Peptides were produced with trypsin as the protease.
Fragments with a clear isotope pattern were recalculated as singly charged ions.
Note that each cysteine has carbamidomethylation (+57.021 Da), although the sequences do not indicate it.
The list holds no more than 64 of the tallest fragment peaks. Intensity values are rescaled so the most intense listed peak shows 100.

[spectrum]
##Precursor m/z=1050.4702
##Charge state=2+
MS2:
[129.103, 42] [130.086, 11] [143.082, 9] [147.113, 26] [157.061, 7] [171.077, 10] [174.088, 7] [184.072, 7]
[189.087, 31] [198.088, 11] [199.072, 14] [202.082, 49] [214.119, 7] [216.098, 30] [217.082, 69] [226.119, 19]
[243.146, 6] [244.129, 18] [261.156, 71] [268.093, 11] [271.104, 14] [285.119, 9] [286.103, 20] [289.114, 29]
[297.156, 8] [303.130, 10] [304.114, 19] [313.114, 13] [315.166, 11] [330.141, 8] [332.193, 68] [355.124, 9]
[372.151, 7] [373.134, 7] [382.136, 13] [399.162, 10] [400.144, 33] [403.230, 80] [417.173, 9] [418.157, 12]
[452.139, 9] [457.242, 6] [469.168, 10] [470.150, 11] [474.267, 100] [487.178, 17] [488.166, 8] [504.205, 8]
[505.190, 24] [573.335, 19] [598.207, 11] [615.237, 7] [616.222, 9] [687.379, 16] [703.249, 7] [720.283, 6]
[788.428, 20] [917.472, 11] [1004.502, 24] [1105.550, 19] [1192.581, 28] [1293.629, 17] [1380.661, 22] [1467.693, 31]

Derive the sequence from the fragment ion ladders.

The uncharged mass of the precursor at m/z 1050.4702 (2+) is 2098.926 Da.

The y ions, taken from the C-terminus, build up from water plus a proton (19.018):
y1 147.113: +128.095 = K
y2 261.156: +114.043 = N
y3 332.193: +71.037 = A
y4 403.230: +71.037 = A
y5 474.267: +71.037 = A
y6 573.335: +99.068 = V
y7 687.379: +114.044 = N
y8 788.428: +101.049 = T
y9 917.472: +129.044 = E
y10 1004.502: +87.030 = S
y11 1105.550: +101.048 = T
y12 1192.581: +87.031 = S
y13 1293.629: +101.048 = T
y14 1380.661: +87.032 = S
y15 1467.693: +87.032 = S
Subtracting the last y ion from MH+: 632.24 = an unresolved gap

b series, N-terminal residue first, counted from a proton (1.007):
b2 217.082: +216.075 = a gap that could be D + T, or E + S
b3 304.114: +87.032 = S
b4 418.157: +114.043 = N
b5 505.190: +87.033 = S
b7 720.283: +215.093 = a gap that could be N + T, or Q + S

From b 505.190, y 1467.693 and the neutral mass: 128.06 = Q

What the steps support is [216.075 Da]SNSQSSTSTSETNVAAANK; they leave the rest open.

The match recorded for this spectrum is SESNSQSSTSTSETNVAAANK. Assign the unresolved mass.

216.075 = SE (calculated 216.075)
Calculated mass 2098.925 Da; observed 2098.926 Da.

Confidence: 0.99
Fragment annotation:
mz,ion
147.113,y1
261.156,y2
332.193,y3
403.230,y4
474.267,y5
573.335,y6
687.379,y7
788.428,y8
917.472,y9
1004.502,y10
1105.550,y11
1192.581,y12
1293.629,y13
1380.661,y14
1467.693,y15
217.082,b2
304.114,b3
418.157,b4
505.190,b5
720.283,b7
129.103,y1-H2O
130.086,y1-NH3
243.146,y2-H2O
244.129,y2-NH3
315.166,y3-NH3
457.242,y5-NH3
199.072,b2-H2O
286.103,b3-H2O
400.144,b4-H2O
487.178,b5-H2O
488.166,b5-NH3
615.237,b6-H2O
616.222,b6-NH3
703.249,b7-NH3
189.087,a2
143.082,int. AA
174.088,int. SN-CO
184.072,int. SN-H2O
198.088,int. SQ-H2O
202.082,int. SN
214.119,int. NV
216.098,int. SQ
271.104,int. SNS-H2O
285.119,int. SQS-H2O
289.114,int. SNS
303.130,int. SQS
330.141,int. NSQ
417.173,int. SNSQ